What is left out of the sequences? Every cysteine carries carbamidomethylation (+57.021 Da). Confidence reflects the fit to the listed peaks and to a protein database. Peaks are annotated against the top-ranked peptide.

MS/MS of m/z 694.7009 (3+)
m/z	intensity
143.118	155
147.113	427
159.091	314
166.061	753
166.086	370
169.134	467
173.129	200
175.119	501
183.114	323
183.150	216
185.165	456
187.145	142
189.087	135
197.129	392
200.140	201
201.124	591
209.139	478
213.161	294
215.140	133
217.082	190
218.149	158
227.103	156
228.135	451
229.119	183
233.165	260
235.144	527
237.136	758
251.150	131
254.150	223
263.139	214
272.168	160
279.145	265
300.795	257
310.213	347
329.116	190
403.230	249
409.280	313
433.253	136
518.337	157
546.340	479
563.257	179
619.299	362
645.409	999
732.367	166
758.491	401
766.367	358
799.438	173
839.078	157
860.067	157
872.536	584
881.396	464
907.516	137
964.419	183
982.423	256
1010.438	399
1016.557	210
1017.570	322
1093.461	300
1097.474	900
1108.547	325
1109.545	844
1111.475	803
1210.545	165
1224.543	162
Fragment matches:
  645.409 b6
  1097.474 y10
  237.136 b2
  201.124 y2-NH3
  872.536 b8
  546.340 b5
  209.139 a2
  881.396 y8
  147.113 y1
  758.491 b7
  1010.438 y9
  619.299 y6
  766.367 y7
  310.213 internal PVL
  409.280 internal VPVL
  403.230 y4
  200.140 y2-H2O
  1210.545 y11
  218.149 y2
  433.253 b4
Sequences that fit:
1. HVPVLVLNISEDFSENAAK	very high
Modified residues: none
Monoisotopic mass: 2081.0793 Da
Explained intensity: 41%
Cleavages seen: 14 of 18
Protein: Deoxyguanosine kinase (Dguok, D3ZDE4)
Position in protein: 300-318
Organism: Rattus norvegicus

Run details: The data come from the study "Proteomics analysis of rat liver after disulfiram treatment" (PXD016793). Sample origin: Rattus norvegicus. Conditions of this sample: strain: Sprague-Dawley; material: liver; treatment: none (standard diet alone); dose: 0 mg/kg body weight; medium: standard diet; time: 12 weeks. Cleaved with trypsin. MS instrument: Q Exactive | fragmentation: HCD.